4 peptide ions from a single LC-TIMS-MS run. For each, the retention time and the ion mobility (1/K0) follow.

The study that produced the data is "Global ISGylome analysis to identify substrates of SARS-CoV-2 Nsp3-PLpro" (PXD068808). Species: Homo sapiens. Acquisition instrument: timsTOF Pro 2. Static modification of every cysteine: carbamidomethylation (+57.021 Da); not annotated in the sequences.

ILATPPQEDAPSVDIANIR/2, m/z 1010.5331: 38.6 min, 1/K0 1.139
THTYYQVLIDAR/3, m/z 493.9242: 34.1 min, 1/K0 0.769
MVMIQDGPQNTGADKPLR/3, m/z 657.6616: 29.1 min, 1/K0 0.875
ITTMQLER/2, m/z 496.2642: 26.9 min, 1/K0 0.793